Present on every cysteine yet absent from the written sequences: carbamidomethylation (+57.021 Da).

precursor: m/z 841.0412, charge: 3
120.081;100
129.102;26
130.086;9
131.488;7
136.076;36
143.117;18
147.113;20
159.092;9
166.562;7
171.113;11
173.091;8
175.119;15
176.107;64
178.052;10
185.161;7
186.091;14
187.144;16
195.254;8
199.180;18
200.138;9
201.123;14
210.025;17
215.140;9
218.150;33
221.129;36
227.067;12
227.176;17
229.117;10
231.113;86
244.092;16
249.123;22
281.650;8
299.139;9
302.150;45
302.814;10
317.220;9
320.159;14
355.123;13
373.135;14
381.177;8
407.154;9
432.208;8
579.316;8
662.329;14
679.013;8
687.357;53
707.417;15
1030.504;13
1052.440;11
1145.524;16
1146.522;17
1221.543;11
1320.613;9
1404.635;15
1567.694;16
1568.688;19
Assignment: FTAVEDQYYCVDCYKN(+0.98)FVAK [0.95]
Modifications: deamidation on N16; Molecular formula: C114H161N25O36S2; Calculated mass: 2520.0977 Da; Precursor mass error: +1.6 ppm; Bonds covered: 11 of 19; From protein: Four and a half LIM domains protein 1 (FHL1, Q13642); Protein's organism: Homo sapiens; Stretches of unproven order: F1-T2, V4-Y8, C10-V11, C13-Y14, N16-F17
Peak identities: imm. F = 120.081, y1-18 = 129.102, y1-17 = 130.086, imm. Y = 136.076, AV-28 internal = 143.117, y1 = 147.113, AV internal = 171.113, TA internal = 173.091, y2-18 = 200.138, y2-17 = 201.123, y2 = 218.150, a2 = 221.129, VE internal = 229.117, b2-18 = 231.113, DQ internal = 244.092, b2 = 249.123, y5-17^2 = 281.650, b3-18 = 302.150, y3 = 317.220, b3 = 320.159, EDQ-18 internal = 355.123, EDQ internal = 373.135, DQY internal = 407.154, y5 = 579.316, y6 = 707.417, y8 = 1030.504, y9 = 1145.524, y9 iso1 = 1146.522, y11 = 1404.635, y12 = 1567.694, y12 iso1 = 1568.688

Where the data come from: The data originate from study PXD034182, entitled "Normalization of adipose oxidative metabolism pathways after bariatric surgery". Sample species: Homo sapiens. The sample: material: subcutaneous abdominal adipose tissue; clinical group: morbid obesity; time: baseline (at surgery). The protease here was trypsin. Instrument: Q Exactive HF (fragmentation by HCD).